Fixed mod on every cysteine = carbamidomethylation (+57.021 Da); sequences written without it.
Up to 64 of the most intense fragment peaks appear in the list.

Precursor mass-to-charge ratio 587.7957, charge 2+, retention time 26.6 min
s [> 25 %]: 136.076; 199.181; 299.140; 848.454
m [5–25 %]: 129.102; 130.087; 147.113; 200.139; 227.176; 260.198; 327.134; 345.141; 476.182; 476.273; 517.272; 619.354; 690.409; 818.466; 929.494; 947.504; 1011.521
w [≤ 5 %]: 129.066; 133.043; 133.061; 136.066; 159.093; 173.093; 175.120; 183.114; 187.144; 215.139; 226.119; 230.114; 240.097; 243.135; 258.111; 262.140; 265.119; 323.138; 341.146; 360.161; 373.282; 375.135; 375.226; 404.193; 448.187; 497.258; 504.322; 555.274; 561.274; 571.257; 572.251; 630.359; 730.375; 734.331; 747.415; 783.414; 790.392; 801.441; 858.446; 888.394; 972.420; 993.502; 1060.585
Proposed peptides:
* YYTQDMIIK (prob. 0.99)
Modified residues: none
Formula: C54H83N11O16S
Error: +2.4 ppm
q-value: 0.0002
Observed mass: 1173.577 Da
Order not shown by the fragments: none
Explained peaks:
imm. Y: 136.076
a2: 299.140
y7: 848.454
y1: 147.113
y1-H2O: 129.102
int(TQDM): 476.182
y8: 1011.521
y1-NH3: 130.087
y2: 260.198
b2: 327.134
int(TQD): 345.141
y5: 619.354
y6: 747.415
y4: 504.322
int(DMI): 360.161
y8-H2O 2+: 497.258
y6-NH3: 730.375
int(TQ): 230.114
y3: 373.282
y8-H2O: 993.502
int(YT): 265.119
int(QDM): 375.135
Probably co-isolated: LIEQTITLDK, 2+, precursor 587.34. Ions: b2 227.176, y2 262.140, y3 375.226, y4 476.273, y6 690.409, y7 818.466, y8 947.504, y9 1060.585

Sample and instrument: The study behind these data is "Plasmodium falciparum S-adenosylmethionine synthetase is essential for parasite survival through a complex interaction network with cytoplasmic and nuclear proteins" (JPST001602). The sample: organism: Plasmodium falciparum; strain: NF54; extract: streptavidin pull-down of biotinylated proteins; method: nanoLC-MS/MS Orbitrap Exploris 480 DDA positive mode. Protein digestion was performed with trypsin. Fragment ions were generated by HCD.